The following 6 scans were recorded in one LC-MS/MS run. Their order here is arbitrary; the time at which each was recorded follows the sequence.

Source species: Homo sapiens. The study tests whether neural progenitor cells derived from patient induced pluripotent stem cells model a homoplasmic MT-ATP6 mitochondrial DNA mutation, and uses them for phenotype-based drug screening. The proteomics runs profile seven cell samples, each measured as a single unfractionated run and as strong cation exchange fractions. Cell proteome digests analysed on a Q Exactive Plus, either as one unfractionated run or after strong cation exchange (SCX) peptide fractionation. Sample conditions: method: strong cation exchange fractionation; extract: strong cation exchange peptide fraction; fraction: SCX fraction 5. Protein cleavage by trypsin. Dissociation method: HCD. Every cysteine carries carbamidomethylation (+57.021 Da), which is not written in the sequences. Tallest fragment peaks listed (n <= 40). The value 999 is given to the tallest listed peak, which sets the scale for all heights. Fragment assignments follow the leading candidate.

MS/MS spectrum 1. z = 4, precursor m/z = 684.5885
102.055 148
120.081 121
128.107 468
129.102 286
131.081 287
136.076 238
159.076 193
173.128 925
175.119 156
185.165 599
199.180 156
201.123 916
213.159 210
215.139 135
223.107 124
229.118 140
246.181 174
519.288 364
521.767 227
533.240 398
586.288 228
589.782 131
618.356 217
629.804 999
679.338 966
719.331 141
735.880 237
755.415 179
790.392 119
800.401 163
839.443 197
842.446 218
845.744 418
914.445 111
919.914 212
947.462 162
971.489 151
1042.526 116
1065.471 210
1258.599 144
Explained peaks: 102.055 -> imm(E), 136.076 -> imm(Y), 173.128 -> a(2), 175.119 -> y(1), 185.165 -> int IV-CO, 201.123 -> b(2), 213.159 -> int IV, 519.288 -> y(5), 521.767 -> y(10)²⁺, 586.288 -> y(11)²⁺, 618.356 -> y(6), 629.804 -> y(12)²⁺, 679.338 -> y(13)²⁺, 735.880 -> y(14)²⁺, 755.415 -> y(7), 800.401 -> y(15)²⁺, 842.446 -> y(8), 845.744 -> y(23)³⁺, 971.489 -> y(9), 1042.526 -> y(10), 1258.599 -> y(12)
Best match: VTPTKESYTEEIVSEAESHVSGISR
Confidence: confident, 99%
Recorded at 103.7 min

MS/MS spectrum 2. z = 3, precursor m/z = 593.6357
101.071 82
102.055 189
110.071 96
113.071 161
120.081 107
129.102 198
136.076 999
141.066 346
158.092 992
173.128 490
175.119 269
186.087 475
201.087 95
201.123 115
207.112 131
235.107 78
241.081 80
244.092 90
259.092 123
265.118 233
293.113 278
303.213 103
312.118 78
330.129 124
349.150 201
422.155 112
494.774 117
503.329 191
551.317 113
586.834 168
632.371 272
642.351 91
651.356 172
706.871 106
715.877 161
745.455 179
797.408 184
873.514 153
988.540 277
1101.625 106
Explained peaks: 101.071 -> imm(Q), 102.055 -> imm(E), 136.076 -> imm(Y), 158.092 -> a(2), 173.128 -> int TV-CO, 175.119 -> y(1), 186.087 -> b(2), 201.087 -> int EA, 201.123 -> int TV, 207.112 -> int AY-CO, 235.107 -> int AY, 241.081 -> int EE-H2O, 244.092 -> int DQ, 259.092 -> int EE, 265.118 -> int YE-CO, 293.113 -> int YE, 303.213 -> y(2), 312.118 -> int EEA-H2O, 330.129 -> int EEA, 349.150 -> b(3), 422.155 -> int YEE, 494.774 -> y(8)²⁺, 503.329 -> y(4), 551.317 -> y(9)²⁺, 586.834 -> y(10)²⁺, 632.371 -> y(5), 642.351 -> y(11)-H2O²⁺, 651.356 -> y(11)²⁺, 706.871 -> y(12)-H2O²⁺, 715.877 -> y(12)²⁺, 745.455 -> y(6), 797.408 -> y(13)²⁺, 873.514 -> y(7), 988.540 -> y(8), 1101.625 -> y(9)
Best match: NAYEEALDQLETVKR
Confidence: confident, 99%
Recorded at 94.2 min

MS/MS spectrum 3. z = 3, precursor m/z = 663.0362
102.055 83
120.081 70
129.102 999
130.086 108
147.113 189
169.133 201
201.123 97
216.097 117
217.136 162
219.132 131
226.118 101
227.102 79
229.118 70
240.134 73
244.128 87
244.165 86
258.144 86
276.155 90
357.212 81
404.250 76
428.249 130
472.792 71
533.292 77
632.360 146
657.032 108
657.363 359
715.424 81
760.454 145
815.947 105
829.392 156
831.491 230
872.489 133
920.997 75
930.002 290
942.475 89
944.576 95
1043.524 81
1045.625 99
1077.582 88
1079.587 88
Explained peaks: 102.055 -> imm(E), 129.102 -> y(1)-H2O, 130.086 -> y(1)-NH3, 147.113 -> y(1), 201.123 -> int DI-CO, 226.118 -> b(2)-H2O, 227.102 -> b(2)-NH3, 229.118 -> int DI, 244.128 -> b(2), 258.144 -> y(2)-H2O, 276.155 -> y(2), 357.212 -> b(3), 404.250 -> y(3), 428.249 -> int AKVE, 472.792 -> y(8)²⁺, 533.292 -> y(4), 632.360 -> y(5), 657.032 -> precursor-H2O³⁺, 657.363 -> precursor-NH3³⁺, 760.454 -> y(6), 815.947 -> y(14)²⁺, 829.392 -> b(7), 831.491 -> y(7), 872.489 -> y(15)²⁺, 920.997 -> b(16)²⁺, 930.002 -> y(16)²⁺, 942.475 -> b(8), 944.576 -> y(8), 1043.524 -> b(9), 1045.625 -> y(9)
Best match: KDIDDLELTLAKVEKEK
Confidence: confident, 99%
Recorded at 82.9 min

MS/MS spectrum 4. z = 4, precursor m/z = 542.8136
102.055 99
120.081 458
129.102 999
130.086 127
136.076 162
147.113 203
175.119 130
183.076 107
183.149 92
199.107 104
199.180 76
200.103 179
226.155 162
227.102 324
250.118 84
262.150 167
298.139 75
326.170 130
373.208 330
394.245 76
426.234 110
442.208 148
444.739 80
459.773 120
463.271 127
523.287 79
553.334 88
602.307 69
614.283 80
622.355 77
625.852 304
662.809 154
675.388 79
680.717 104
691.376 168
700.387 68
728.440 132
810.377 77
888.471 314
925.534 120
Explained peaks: 102.055 -> imm(E), 129.102 -> y(1)-H2O, 130.086 -> y(1)-NH3, 147.113 -> y(1), 226.155 -> b(2), 262.150 -> b(5)²⁺, 298.139 -> int PEA, 326.170 -> int VPE, 373.208 -> y(3), 394.245 -> int PPAK, 426.234 -> b(4), 459.773 -> b(9)²⁺, 463.271 -> y(8)²⁺, 523.287 -> b(5), 553.334 -> y(5)-H2O, 622.355 -> b(12)²⁺, 625.852 -> y(11)²⁺, 675.388 -> y(12)²⁺, 680.717 -> y(19)³⁺, 691.376 -> b(7), 700.387 -> y(6), 925.534 -> y(8)
Best match: KPEAPPAKVPEVPKEVVPEK
Confidence: confident, 99%
Recorded at 43.1 min

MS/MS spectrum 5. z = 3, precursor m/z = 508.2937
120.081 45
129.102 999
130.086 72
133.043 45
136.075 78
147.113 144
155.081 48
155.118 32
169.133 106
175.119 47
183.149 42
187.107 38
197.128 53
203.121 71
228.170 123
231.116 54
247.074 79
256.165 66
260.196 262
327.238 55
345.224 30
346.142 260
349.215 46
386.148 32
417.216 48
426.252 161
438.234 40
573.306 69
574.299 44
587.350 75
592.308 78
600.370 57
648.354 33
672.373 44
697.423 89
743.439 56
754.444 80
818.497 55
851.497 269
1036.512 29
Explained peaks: 129.102 -> y(1)-H2O, 130.086 -> y(1)-NH3, 147.113 -> y(1), 155.118 -> b(3)-H2O²⁺, 228.170 -> b(2), 260.196 -> y(2), 327.238 -> b(3), 346.142 -> int VMD, 349.215 -> y(6)²⁺, 426.252 -> y(8)²⁺, 438.234 -> int PPKD, 573.306 -> b(5), 592.308 -> int PGPPKD, 600.370 -> y(5), 648.354 -> y(12)²⁺, 672.373 -> b(6), 697.423 -> y(6), 754.444 -> y(7), 851.497 -> y(8)
Best match: VKVMDVPGPPKDLK
Confidence: confident, 99%
Recorded at 46.1 min

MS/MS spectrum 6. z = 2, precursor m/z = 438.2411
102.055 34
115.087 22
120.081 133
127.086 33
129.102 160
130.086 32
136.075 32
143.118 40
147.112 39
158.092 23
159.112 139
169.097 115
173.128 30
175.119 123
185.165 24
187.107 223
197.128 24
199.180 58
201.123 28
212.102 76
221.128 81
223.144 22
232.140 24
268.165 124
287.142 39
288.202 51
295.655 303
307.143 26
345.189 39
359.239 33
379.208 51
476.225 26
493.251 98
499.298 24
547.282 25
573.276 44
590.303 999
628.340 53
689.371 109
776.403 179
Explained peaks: 120.081 -> imm(F), 158.092 -> y(1)-NH3, 159.112 -> a(2), 169.097 -> b(2)-H2O, 175.119 -> y(1), 187.107 -> b(2), 197.128 -> int VP, 212.102 -> int PN, 232.140 -> y(2), 268.165 -> b(3)-H2O, 287.142 -> y(5)-NH3²⁺, 295.655 -> y(5)²⁺, 345.189 -> y(6)²⁺, 379.208 -> y(3), 476.225 -> y(4)-NH3, 493.251 -> y(4), 573.276 -> y(5)-NH3, 590.303 -> y(5), 689.371 -> y(6), 776.403 -> y(7)
Best match: VSVPNFGR
Confidence: confident, 99%
Recorded at 49.3 min